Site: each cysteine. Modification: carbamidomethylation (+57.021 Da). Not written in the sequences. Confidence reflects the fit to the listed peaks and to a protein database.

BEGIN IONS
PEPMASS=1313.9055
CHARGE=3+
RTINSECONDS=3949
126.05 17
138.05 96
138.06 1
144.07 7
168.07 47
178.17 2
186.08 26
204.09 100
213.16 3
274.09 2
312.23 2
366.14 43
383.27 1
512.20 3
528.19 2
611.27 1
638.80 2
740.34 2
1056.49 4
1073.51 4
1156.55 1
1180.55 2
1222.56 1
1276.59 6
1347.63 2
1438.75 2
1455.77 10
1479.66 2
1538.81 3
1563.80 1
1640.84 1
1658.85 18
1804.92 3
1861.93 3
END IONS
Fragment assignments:
138.05  HexNAc fragment
144.07  HexNAc fragment
168.07  HexNAc-2H2O
186.08  HexNAc-H2O
204.09  HexNAc
213.16  b2
312.23  b3
366.14  HexHexNAc
383.27  b4
512.20  HexHexNAcFuc
528.19  Hex2HexNAc
611.27  internal-PPSEEA
1056.49  y10-NH3
1073.51  y10
1455.77  Y0
1658.85  Y1
1804.92  Y1+Fuc
1861.93  Y2
Peptide call: VLVAPPSEEANTTK, glycosylated (about 2483 Da of glycan, composition uncertain), taking the precursor as the M+1 isotope peak
Confidence in the match: 0.90
Measured neutral mass: 3938.695 Da

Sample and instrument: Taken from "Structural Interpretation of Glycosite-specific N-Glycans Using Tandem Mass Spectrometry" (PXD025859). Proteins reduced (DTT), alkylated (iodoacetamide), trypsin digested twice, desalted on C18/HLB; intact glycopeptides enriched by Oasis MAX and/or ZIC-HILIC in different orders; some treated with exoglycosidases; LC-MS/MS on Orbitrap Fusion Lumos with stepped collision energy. The sample: organism: Mus musculus; material: brain; treatment: untreated; extract: C18 desalting, MAX then HILIC glycopeptide enrichment. Cleavage enzyme: trypsin. Run on Orbitrap Fusion Lumos, fragmented with HCD.